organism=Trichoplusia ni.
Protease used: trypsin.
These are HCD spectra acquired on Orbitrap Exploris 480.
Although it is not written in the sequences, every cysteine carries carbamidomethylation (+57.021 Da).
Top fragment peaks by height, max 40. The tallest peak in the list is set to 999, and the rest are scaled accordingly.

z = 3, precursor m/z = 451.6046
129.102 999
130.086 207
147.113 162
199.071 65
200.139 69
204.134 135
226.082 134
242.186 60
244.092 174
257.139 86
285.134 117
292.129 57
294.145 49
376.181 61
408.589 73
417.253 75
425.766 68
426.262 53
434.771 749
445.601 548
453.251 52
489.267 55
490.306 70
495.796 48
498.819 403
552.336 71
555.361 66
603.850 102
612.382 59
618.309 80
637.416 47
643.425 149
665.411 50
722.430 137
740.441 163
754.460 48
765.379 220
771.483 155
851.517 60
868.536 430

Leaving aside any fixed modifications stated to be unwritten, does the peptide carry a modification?
Nope.

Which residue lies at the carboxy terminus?
K, that is, lysine.

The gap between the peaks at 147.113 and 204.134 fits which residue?
Peak-to-peak difference 57.021; matches glycine (G), residue mass 57.021.

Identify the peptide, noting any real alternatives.
* ENIKPQGRLIGK, secure

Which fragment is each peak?
147.113 is y1, 204.134 is y2, 643.425 is y6, 771.483 is y7, 868.536 is y8, 434.771 is y8++, 498.819 is y9++, 555.361 is y10++, 612.382 is y11++, 408.589 is y11+++, 244.092 is b2, 603.850 is b11++, 129.102 is y1-H2O, 130.086 is y1-NH3, 754.460 is y7-NH3, 426.262 is y8-NH3++, 490.306 is y9-NH3++, 226.082 is b2-H2O, 453.251 is b8-H2O++, 445.601 is prec-H2O+++, 242.186 is IK internal, 665.411 is PQGRLI internal